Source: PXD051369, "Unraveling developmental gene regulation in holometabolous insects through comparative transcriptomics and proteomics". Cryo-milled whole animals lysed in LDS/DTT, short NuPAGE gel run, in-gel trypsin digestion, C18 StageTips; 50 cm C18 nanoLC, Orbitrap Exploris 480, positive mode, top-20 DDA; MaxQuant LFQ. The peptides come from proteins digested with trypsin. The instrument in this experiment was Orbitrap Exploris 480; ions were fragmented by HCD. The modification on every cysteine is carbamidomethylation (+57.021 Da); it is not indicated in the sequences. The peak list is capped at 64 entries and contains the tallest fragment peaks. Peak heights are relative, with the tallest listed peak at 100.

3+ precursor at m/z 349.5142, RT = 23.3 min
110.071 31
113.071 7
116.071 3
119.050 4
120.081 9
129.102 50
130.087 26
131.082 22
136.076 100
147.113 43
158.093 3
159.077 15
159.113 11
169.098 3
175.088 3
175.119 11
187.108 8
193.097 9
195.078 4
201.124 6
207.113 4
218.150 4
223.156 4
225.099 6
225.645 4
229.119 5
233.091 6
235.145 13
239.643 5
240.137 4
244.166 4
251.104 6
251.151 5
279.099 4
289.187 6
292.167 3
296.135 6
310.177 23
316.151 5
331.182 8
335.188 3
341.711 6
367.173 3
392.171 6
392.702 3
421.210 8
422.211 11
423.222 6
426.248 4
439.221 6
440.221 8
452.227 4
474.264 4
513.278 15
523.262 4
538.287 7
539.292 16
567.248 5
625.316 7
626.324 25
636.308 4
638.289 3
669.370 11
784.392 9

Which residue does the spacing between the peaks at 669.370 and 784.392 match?
Gap 115.022: aspartate (D), residue mass 115.027.

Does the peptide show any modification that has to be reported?
Modifications to report: none.

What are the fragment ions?
y1 = 147.113, y2 = 218.150, y3 = 289.187, y4 = 426.248, y5 = 513.278, y7 = 669.370, y7(2+) = 335.188, y8 = 784.392, y8(2+) = 392.702, y1-H2O = 129.102, y1-NH3 = 130.087, y2-NH3 = 201.124, a2 = 235.145, internal VS-CO = 159.113, internal VS-H2O = 169.098, internal VS = 187.108, internal SH = 225.099, internal YD-CO = 251.104, internal YD = 279.099, internal SHA = 296.135, internal SHAA = 367.173, immonium H = 110.071, immonium Y = 136.076

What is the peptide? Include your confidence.
1. VYDGVSHAAK, secure, 99%

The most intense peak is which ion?
Assignment for m/z 136.076: immonium Y, i.e. the immonium ion of tyrosine.

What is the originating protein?
Trimeric intracellular cation channel type B (A0A8R2R4X5), residues 129 to 138.

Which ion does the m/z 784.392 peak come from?
The annotation at m/z 784.392 is y8, which stands for the last 8 residues (DGVSHAAK), charge 1+.